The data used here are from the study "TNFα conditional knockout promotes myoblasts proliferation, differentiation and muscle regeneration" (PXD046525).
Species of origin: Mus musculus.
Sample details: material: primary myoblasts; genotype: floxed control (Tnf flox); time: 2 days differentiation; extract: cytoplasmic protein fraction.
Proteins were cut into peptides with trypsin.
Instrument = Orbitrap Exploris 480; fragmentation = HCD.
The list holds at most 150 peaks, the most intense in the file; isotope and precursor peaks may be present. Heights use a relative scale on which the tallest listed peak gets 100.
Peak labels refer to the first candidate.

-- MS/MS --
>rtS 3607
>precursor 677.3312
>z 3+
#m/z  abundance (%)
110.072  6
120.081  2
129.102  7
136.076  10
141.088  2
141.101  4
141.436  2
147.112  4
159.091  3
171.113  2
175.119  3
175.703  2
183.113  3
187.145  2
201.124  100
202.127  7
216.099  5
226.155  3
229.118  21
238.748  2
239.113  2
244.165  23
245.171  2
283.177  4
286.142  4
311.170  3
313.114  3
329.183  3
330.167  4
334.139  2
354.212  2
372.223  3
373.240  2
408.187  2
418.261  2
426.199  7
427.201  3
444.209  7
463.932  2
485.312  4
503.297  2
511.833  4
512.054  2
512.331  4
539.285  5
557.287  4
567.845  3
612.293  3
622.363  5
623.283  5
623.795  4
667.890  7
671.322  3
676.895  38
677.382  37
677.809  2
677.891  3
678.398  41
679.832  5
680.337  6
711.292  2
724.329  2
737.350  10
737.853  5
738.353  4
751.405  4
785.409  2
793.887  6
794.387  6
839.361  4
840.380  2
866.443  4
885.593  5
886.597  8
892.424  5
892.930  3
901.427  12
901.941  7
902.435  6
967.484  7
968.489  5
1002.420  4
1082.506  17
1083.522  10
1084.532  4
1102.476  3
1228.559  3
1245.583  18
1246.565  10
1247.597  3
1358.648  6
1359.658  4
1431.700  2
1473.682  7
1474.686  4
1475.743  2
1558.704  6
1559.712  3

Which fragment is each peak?
201.124 → a2
244.165 → y2
229.118 → b2
1245.583 → y10
1082.506 → y9
901.427 → y16(2+)
737.350 → y12(2+)
136.076 → imm(Y)
1473.682 → y12
202.127 → a2 iso1
426.199 → b5-H2O
444.209 → b5
129.102 → y1-H2O
967.484 → y8
793.887 → y13(2+)
1358.648 → y11
110.072 → imm(H)
794.387 → y13(2+) iso1
680.337 → y11(2+) iso1
968.489 → y8 iso1
216.099 → internal-GGT
737.853 → y12(2+) iso1
892.424 → y16-H2O(2+)
539.285 → b6-H2O
622.363 → y5
623.283 → y10(2+)
679.832 → y11(2+)
286.142 → b3
1474.686 → y12 iso1
485.312 → y4
147.112 → y1
1359.658 → y11 iso1
330.167 → internal-TLD
557.287 → b6
751.405 → y6
738.353 → y12(2+) iso2
866.443 → y7
226.155 → y2-H2O
671.322 → p-H2O(3+)
892.930 → y16-H2O(2+) iso1
372.223 → y3
1228.559 → y10-NH3
427.201 → b5-H2O iso1
329.183 → internal-LGGT
785.409 → b8
354.212 → y3-H2O
171.113 → internal-LG
245.171 → y2 iso1

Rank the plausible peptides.
DLGGTLDLYDTDEHLQPK (near certain)

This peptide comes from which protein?
Prolyl 3-hydroxylase OGFOD1 (Ogfod1, Q3U0K8), residues 177 to 194.

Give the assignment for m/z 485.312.
m/z 485.312 = y4; the last 4 residues (LQPK), charge 1+.